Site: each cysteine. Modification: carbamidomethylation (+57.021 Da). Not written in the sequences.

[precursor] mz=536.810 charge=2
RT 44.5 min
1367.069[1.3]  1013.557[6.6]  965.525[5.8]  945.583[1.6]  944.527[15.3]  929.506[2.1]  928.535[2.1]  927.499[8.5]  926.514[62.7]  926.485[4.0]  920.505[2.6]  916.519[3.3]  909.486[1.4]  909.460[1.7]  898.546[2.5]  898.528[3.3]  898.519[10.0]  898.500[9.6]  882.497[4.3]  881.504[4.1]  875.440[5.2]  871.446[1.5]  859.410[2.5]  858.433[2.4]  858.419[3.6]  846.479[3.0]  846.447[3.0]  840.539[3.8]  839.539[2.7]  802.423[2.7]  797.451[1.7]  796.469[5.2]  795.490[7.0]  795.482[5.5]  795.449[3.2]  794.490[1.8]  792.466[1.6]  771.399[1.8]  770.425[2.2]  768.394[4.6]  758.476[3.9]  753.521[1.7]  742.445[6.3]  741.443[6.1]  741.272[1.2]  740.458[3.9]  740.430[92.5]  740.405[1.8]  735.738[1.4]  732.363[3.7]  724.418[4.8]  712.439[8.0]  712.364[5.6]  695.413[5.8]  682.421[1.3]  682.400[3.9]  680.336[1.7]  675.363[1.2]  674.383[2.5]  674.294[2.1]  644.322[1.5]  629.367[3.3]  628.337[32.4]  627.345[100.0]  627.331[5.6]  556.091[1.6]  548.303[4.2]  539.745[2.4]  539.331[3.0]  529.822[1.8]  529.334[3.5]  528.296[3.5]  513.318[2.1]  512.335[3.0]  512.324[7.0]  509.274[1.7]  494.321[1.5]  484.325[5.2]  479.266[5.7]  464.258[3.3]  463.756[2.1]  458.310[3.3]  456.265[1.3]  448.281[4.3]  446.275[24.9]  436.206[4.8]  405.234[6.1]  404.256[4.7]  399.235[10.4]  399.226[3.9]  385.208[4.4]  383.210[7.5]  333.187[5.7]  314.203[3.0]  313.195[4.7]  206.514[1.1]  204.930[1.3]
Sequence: RIEIDLWK (firm, 98%)
Mods: none
Formula: C50H81N13O13
Share of listed intensity explained: 53%
Source protein: Uncharacterized protein (NEF87_004042, A0ABY6HY19)
Location: 67-74
Neutral mass: 1071.605 Da
What each peak is: 627.345 (b(5)+) | 740.430 (b(6)+) | 926.514 (b(7)+) | 446.275 (y(3)+) | 399.235 (b(3)+) | 898.519 (a(7)+) | 898.500 (y(7)-H2O+) | 712.439 (a(6)+) | 512.324 (b(4)+) | 333.187 (y(2)+) | 484.325 (a(4)+) | 528.296 (precursor-NH3++) | 916.519 (y(7)+) | 674.383 (y(5)+) | 463.756 (b(7)++) | 909.486 (b(7)-NH3+)

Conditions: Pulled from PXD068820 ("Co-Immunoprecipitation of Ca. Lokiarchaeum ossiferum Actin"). The biological source of the sample is Candidatus Lokiarchaeum ossiferum. Sample conditions: material: formaldehyde-crosslinked cell lysate; treatment: anti-Lokiactin antibody pull-down; extract: immunoprecipitation, on-bead digest. Enzyme used for proteolysis: trypsin. Instrument for these spectra: timsTOF HT.